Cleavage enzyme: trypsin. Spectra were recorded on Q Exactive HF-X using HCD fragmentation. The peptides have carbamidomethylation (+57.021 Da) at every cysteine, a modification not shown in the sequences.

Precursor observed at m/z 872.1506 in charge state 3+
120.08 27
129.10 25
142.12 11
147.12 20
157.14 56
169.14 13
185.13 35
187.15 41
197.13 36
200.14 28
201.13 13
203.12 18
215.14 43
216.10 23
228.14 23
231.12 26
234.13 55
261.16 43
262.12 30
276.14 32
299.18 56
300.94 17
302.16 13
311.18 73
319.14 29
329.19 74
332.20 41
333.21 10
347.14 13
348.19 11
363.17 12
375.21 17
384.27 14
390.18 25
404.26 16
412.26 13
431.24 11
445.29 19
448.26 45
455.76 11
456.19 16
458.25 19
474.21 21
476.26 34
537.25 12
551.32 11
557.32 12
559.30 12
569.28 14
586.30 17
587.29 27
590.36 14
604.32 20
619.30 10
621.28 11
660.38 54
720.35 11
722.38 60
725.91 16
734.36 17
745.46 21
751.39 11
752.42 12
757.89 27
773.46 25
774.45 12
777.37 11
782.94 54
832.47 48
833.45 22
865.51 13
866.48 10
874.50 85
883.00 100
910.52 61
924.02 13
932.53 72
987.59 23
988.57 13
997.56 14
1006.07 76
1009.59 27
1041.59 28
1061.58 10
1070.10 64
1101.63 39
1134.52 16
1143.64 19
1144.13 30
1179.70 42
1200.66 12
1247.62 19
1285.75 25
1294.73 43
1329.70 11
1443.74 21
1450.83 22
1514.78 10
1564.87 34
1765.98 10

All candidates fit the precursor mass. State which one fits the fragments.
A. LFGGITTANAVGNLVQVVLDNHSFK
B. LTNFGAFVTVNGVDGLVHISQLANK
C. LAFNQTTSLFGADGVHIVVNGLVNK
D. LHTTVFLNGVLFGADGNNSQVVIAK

LTNFGAFVTVNGVDGLVHISQLANK (B).

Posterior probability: 0.99
Fragment assignments:
  120.08 Imm-F
  129.10 y1-H2O
  147.12 y1
  157.14 int. LA-CO
  185.13 int. LA
  187.15 a2
  197.13 b2-H2O
  201.13 int. VT
  215.14 b2
  216.10 int. TN
  234.13 int. NF-CO
  261.16 y2
  262.12 int. NF
  276.14 int. FGA
  299.18 int. LAN
  311.18 b3-H2O
  319.14 int. NFG
  329.19 b3
  332.20 y3
  348.19 int. FVT
  363.17 int. TNF
  375.21 int. GAFV
  390.18 int. NFGA
  445.29 y4
  448.26 a4
  455.76 y8²⁺
  458.25 b4-H2O
  476.26 b4
  586.30 b6-H2O
  587.29 b6-NH3
  590.36 y11²⁺
  604.32 b6
  660.38 y6
  725.91 y14²⁺
  734.36 b7-NH3
  751.39 b7
  773.46 y7
  782.94 y15²⁺
  832.47 y16²⁺
  883.00 y17²⁺
  910.52 y8
  924.02 y18-NH3²⁺
  932.53 y18²⁺
  997.56 y19-NH3²⁺
  1006.07 y19²⁺
  1009.59 y9
  1041.59 y20²⁺
  1061.58 y21-NH3²⁺
  1070.10 y21²⁺
  1179.70 y11
  1200.66 y23²⁺
  1294.73 y12
  1450.83 y14
  1564.87 y15
Probably mixed in: MVAPVLDEISEELGDK [z=2] - b2 231.12, b3 302.16, y7 777.37, y11 1247.62, y13 1443.74, y14 1514.78